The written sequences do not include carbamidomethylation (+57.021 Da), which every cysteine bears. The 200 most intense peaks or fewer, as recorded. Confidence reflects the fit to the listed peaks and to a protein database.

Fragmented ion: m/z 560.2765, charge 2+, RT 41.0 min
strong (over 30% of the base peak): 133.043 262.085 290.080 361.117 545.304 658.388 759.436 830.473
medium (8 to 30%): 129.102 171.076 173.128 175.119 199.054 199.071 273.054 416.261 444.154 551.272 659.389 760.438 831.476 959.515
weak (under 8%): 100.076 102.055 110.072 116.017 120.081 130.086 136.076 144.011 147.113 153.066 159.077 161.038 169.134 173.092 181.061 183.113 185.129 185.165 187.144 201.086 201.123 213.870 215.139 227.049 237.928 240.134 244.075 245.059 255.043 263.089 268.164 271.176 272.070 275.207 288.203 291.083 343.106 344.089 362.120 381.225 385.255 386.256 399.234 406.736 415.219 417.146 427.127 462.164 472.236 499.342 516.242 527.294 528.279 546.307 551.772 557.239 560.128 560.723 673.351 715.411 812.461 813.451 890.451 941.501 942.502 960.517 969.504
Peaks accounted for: 102.055 Imm-E, 133.043 a1, 173.092 int AT, 175.119 y1, 187.144 int TI-CO, 201.086 int EA, 215.139 int TI, 262.085 a2, 263.089 a2 M+1, 271.176 y2-NH3, 272.070 b2-H2O, 288.203 y2, 290.080 b2, 291.083 b2 M+1, 343.106 b3-H2O, 361.117 b3, 362.120 b3 M+1, 399.234 y3-NH3, 406.736 y7-H2O²⁺, 415.219 int EATI, 416.261 y3, 444.154 b4-H2O, 462.164 b4, 472.236 int TIEQ, 527.294 y4-H2O, 528.279 y4-NH3, 545.304 y4, 546.307 y4 M+1, 551.272 prec-H2O²⁺, 551.772 prec-H2O²⁺ M+1, 557.239 b5-H2O, 658.388 y5, 659.389 y5 M+1, 759.436 y6, 760.438 y6 M+1, 812.461 y7-H2O, 813.451 y7-NH3, 830.473 y7, 831.476 y7 M+1, 941.501 y8-H2O, 942.502 y8-H2O M+1, 959.515 y8, 960.517 y8 M+1
Match: CEATIEQLR
Probability: 0.99
Mods: only the fixed ones
Formula: C45H78N14O17S
Order taken from the database: none

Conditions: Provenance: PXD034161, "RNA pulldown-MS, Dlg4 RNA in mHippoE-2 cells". Derived from Mus musculus. Sample conditions: strain: mHippoE-2; material: hippocampal cell line lysate; extract: RNA pulldown, streptavidin-agarose, biotin elution. The digest was prepared with trypsin. Instrument used: Q Exactive HF.